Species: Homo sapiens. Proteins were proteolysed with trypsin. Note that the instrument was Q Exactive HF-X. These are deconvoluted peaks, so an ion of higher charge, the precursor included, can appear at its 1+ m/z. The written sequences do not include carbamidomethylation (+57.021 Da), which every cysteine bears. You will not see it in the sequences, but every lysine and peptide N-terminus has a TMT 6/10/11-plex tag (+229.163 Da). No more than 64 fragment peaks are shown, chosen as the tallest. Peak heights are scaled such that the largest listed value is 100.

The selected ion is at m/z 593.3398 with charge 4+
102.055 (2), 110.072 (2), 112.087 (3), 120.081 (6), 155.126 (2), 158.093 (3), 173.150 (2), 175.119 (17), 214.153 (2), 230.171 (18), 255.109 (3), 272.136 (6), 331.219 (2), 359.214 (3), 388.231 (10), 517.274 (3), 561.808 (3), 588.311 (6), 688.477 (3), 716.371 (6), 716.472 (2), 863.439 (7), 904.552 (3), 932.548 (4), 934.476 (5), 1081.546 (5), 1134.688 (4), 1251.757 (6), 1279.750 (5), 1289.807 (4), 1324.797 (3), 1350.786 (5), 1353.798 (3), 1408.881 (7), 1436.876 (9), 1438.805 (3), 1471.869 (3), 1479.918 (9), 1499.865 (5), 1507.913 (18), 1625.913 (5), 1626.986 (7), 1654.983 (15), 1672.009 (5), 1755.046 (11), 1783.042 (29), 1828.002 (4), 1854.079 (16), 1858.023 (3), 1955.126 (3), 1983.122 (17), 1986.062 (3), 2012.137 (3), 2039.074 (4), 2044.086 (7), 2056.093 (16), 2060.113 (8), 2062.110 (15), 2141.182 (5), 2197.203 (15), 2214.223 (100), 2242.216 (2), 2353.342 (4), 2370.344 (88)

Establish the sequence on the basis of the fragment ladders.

Neutral mass 2369.330 Da (precursor m/z 593.3398, 4+).

y series, C-terminal residue first, counted from water plus a proton (19.018):
y1 175.119: +156.101 = R
y3 388.231: +213.112 = perhaps G + R, or N + V (order unknown)
y4 517.274: +129.043 = E
y5 588.311: +71.037 = A
y6 716.371: +128.060 = Q
y7 863.439: +147.068 = F
y8 934.476: +71.037 = A
y9 1081.546: +147.070 = F
y10 1438.805: +357.259 = K(+229.16)
y 2012.137: +573.332 = an unread stretch
From the final y ion to the whole peptide (MH+): 358.20 = E with the terminal +229.16

Stepping through the b ions from the N-terminus, beginning from a proton (1.007):
b1 359.214: +358.207 = E with the terminal +229.16
b2 716.472: +357.258 = K(+229.16)
b4 932.548: +216.076 = perhaps D + T, or E + S (order unknown)
b5 1289.807: +357.259 = K(+229.16)
b6 1436.876: +147.069 = F
b7 1507.913: +71.037 = A
b8 1654.983: +147.070 = F
b9 1783.042: +128.059 = Q
b10 1854.079: +71.037 = A
b11 1983.122: +129.043 = E
End of the b ladder to MH+ - H2O: 369.20 = an unread stretch

Partial sequence: EK<gap 216.076>KFAFQAE<gap 213.112>R.

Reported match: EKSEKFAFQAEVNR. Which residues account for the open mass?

SE accounts for the 216.076 gap (calc. 216.075).
VN accounts for the 213.112 gap (calc. 213.111).
The peptide's calculated mass is 2369.331 Da.

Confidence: 99%
Fragment matches: {"parent": 2370.344, "b9": 1783.042, "cleaved tag": 230.171, "b7": 1507.913, "y1": 175.119, "b11": 1983.122, "b10": 1854.079, "b8": 1654.983, "a9": 1755.046, "y3": 388.231, "a7": 1479.918, "b6": 1436.876, "a8": 1626.986, "a6": 1408.881, "y7": 863.439, "y5": 588.311, "y6": 716.371, "y2-NH3": 272.136, "immonium F": 120.081, "y8": 934.476, "y9": 1081.546, "b4": 932.548, "b5": 1289.807, "a11": 1955.126, "y1-NH3": 158.093, "y4": 517.274, "immonium R-NH3": 112.087, "a4": 904.552, "b1": 359.214, "y10": 1438.805, "a2": 688.477, "y13": 2012.137, "b2": 716.472, "a1": 331.219, "immonium E": 102.055}